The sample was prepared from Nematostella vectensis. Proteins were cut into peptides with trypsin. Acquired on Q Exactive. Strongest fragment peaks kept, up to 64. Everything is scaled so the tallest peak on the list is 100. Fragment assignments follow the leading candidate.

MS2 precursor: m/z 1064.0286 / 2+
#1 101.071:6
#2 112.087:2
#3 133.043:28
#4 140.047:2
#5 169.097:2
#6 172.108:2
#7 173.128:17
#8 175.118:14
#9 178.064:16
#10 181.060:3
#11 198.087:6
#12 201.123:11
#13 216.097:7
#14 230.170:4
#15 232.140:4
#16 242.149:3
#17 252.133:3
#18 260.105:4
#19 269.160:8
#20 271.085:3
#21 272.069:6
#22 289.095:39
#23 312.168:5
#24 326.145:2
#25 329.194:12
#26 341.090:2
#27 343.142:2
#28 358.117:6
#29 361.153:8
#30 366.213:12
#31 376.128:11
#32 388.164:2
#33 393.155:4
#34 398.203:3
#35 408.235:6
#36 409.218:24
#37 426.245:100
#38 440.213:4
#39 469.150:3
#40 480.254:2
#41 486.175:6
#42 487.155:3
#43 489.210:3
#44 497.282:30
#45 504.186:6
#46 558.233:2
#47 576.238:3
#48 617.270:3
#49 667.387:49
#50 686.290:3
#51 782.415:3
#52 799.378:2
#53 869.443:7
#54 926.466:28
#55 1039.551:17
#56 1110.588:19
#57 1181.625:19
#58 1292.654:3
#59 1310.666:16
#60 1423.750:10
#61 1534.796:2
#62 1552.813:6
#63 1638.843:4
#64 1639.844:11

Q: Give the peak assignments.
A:
175.118 → y1 +R
232.140 → y2 +G
329.194 → y3 +P
869.443 → y9
926.466 → y10 +G
1039.551 → y11 +L
1110.588 → y12 +A
1181.625 → y13 +A
1310.666 → y14 +E
1423.750 → y15 +L
1638.843 → y17 +SQ
201.123 → b2 +TV
361.153 → b3 +C[Carbamidomethyl]
489.210 → b4 +Q
576.238 → b5 +S
312.168 → y3-NH3
1292.654 → y14-H2O
343.142 → b3-H2O
558.233 → b5-H2O
686.290 → b6-H2O
799.378 → b7-H2O
173.128 → a2
242.149 → int(ALG)
358.117 → int(C[Carbamidomethyl]QS-H2O)
376.128 → int(C[Carbamidomethyl]QS)
388.164 → int(VC[Carbamidomethyl]Q)
504.186 → int(C[Carbamidomethyl]QSQ)
101.071 → imm. Q
112.087 → imm. R-NH3
133.043 → imm. C(cam)

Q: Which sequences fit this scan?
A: TVC[Carbamidomethyl]QSQLEAALGPDGIASPGR
P(correct): 99%

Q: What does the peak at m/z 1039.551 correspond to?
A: m/z: 1039.551 | Ion: y11 | Description: the last 11 residues (LGPDGIASPGR), charge 1+

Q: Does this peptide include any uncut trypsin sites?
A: No missed sites.

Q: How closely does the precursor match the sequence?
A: Computed m/z 1064.0286, giving 0.0 ppm error.